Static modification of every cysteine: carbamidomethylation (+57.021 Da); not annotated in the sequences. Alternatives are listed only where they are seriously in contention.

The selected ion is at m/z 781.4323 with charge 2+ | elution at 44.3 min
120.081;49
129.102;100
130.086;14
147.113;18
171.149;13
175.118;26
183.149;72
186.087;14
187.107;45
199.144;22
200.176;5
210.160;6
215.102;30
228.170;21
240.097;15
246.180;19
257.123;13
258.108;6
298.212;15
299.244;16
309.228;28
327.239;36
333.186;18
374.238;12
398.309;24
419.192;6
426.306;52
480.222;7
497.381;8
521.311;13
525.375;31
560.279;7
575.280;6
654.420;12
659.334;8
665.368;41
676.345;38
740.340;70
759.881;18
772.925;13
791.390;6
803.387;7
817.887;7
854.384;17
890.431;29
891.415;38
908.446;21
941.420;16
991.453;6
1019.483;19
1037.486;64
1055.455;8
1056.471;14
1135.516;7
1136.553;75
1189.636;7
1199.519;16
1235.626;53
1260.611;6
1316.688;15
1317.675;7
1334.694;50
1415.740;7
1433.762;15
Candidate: KVVVVEQN[+0.9840]GSFQVK 0.98
Mods: deamidation on N8 | Theoretical neutral mass: 1560.8512 Da | Precursor error: -0.7 ppm | Matched intensity: 67% | Protein's organism: Homo sapiens | Neutral mass: 1560.850 Da | Order not fixed by the main ion series: Q7-N8, G9-S10
Labelled peaks:
mz,ion
147.113,y1
246.180,y2
374.238,y3
521.311,y4
665.368,y6
908.446,y8
1037.486,y9
1136.553,y10
1235.626,y11
1334.694,y12
1433.762,y13
228.170,b2
327.239,b3
426.306,b4
525.375,b5
654.420,b6
1316.688,b12
1415.740,b13
129.102,y1-H2O
130.086,y1-NH3
890.431,y8-H2O
891.415,y8-NH3
1019.483,y9-H2O
1317.675,y12-NH3
659.334,y12-NH3^2
210.160,b2-H2O
309.228,b3-H2O
200.176,a2
299.244,a3
398.309,a4
497.381,a5
772.925,parent-NH3^2
171.149,internal-VV-CO
199.144,internal-VV
240.097,internal-EQ-H2O
258.108,internal-EQ
298.212,internal-VVV
120.081,immonium F
Likely also present: DVFGSNSNPYM[+15.9949]GTR (2+, m/z 780.84): y1 175.118, b2 215.102, y3 333.186, b4 419.192, y4 480.222, y6 740.340, y7 854.384, y8 941.420, y9 1055.455

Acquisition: organism=Homo sapiens. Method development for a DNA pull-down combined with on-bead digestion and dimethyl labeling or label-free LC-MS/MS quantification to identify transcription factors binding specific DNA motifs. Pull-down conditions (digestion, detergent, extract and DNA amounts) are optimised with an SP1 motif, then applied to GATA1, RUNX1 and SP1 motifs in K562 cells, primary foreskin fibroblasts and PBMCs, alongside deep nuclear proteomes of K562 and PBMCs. Sample details: method: label-free. Peptides were produced with trypsin as the protease. Fragmentation was carried out by HCD.